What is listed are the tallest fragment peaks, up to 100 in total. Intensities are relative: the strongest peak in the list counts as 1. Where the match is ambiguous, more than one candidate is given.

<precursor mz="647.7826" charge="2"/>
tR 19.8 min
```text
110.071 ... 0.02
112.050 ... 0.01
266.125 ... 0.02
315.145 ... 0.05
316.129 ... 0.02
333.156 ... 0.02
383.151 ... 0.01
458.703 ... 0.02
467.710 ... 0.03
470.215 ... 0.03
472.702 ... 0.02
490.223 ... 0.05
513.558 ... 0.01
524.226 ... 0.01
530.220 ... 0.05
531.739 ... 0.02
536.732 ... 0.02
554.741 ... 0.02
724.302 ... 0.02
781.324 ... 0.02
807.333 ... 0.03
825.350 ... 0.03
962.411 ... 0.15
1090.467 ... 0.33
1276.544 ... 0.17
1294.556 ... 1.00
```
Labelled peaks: [(333.156, "y2"), (470.215, "y3"), (530.220, "b4"), (724.302, "b6"), (825.350, "b7"), (962.411, "b8"), (1090.467, "b9"), (315.145, "y2-H2O"), (316.129, "y2-NH3"), (807.333, "b7-H2O"), (472.702, "b8-H2O 2+"), (536.732, "b9-H2O 2+"), (1294.556, "p"), (110.071, "imm H")]
Proposed sequence: REEDGHTHQW, confident
Elemental formula: C54H75N19O19 | Monoisotopic mass: 1293.5487 Da | Cleavages seen: 5 of 9 | Source protein: YEATS domain-containing protein 4 (YEATS4, O95619) | Protein positions: 38-47 | Measured neutral mass: 1293.551 Da | Order not shown by the fragments: R1-D4, G5-H6

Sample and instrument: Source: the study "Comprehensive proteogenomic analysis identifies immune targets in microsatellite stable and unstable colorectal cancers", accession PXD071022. Organism(s): Homo sapiens. Sample details: material: primary tumor tissue (colon); clinical group: colorectal signet ring cell carcinoma; extract: HLA class I peptides (W6/32 immunoprecipitation). The peptides under study were measured in the absence of a protease digestion step. Acquisition instrument: Orbitrap Ascend.